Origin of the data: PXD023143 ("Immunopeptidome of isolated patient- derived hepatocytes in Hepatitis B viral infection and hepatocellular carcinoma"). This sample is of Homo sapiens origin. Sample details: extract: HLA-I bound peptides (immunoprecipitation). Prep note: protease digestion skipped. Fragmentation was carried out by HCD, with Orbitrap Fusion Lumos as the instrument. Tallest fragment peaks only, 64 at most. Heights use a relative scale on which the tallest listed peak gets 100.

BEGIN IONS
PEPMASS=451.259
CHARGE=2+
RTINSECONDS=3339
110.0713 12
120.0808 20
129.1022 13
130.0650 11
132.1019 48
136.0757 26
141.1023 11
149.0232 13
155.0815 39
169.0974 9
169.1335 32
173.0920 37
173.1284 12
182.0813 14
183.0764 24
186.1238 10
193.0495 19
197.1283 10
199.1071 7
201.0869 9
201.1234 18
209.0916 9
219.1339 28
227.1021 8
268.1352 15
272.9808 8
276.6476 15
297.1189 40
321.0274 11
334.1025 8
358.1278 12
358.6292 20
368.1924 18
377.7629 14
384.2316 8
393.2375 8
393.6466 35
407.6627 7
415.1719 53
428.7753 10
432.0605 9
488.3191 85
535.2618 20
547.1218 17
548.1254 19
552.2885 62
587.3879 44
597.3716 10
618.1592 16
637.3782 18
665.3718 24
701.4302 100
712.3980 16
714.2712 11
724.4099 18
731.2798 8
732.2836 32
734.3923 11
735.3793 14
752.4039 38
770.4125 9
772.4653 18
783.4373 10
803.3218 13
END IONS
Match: EANVRLSL, 99%
Modifications: none
Formula: C38H68N12O13
Share of listed intensity explained: 45%
Bonds covered: 6 of 7
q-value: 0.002
Protein match: Dynactin subunit 1 (DCTN1, Q14203)
Position in protein: 968-975
Protein's organism: Homo sapiens
Residues the ladder does not order: R5-L6
Fragment ions: 132.1019 [y1]; 219.1339 [y2]; 488.3191 [y4]; 587.3879 [y5]; 701.4302 [y6]; 772.4653 [y7]; 201.0869 [b2]; 770.4125 [b7]; 201.1234 [y2-H2O]; 183.0764 [b2-H2O]; 297.1189 [b3-H2O]; 552.2885 [b5-H2O]; 276.6476 [b5-H2O^2]; 665.3718 [b6-H2O]; 752.4039 [b7-H2O]; 173.0920 [a2]